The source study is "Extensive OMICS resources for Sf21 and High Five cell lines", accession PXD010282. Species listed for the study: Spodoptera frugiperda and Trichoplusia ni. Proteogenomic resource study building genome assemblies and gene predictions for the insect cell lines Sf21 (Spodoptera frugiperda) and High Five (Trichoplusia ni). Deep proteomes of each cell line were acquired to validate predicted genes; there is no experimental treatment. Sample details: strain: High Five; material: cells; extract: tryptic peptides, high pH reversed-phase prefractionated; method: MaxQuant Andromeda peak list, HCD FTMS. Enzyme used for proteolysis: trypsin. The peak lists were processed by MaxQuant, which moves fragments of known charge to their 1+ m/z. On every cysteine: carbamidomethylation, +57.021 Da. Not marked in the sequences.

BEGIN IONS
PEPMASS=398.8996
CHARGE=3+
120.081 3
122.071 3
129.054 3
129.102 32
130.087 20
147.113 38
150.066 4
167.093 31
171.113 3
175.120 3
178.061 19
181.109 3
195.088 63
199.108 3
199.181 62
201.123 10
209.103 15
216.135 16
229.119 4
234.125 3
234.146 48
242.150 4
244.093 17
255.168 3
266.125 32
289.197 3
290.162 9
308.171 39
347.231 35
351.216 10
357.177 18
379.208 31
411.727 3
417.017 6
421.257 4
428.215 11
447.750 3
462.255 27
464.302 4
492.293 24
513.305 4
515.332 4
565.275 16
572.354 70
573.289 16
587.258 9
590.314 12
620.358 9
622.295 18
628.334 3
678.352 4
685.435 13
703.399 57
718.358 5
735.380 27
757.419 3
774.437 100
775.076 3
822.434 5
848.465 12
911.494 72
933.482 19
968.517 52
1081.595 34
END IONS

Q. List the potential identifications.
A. LLGHALQDLSK
Probability: 99%
Lower-ranked matches: none in contention

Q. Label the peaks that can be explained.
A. 774.437 (y7); 911.494 (y8); 195.088 (int GH); 199.181 (a2); 703.399 (y6); 968.517 (y9); 234.146 (y2); 308.171 (int LGH); 147.113 (y1); 347.231 (y3); 1081.595 (y10); 129.102 (y1-18); 266.125 (int GHA); 379.208 (y7-17^2); 167.093 (int GH-28); 462.255 (y4); 492.293 (b5); 130.087 (y1-17); 357.177 (int LQD); 244.093 (int QD); 573.289 (y5-17); 216.135 (y2-18); 209.103 (int HA); 590.314 (y5); 848.465 (b8); 428.215 (int ALQD); 201.123 (int LS); 242.150 (int LQ); 421.257 (b4); 229.119 (int DL); 464.302 (a5); 171.113 (int LG); 181.109 (int HA-28); 757.419 (y7-17)

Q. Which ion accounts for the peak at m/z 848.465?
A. m/z 848.465 is due to b8, that is, the first 8 residues (LLGHALQD), charge 1+.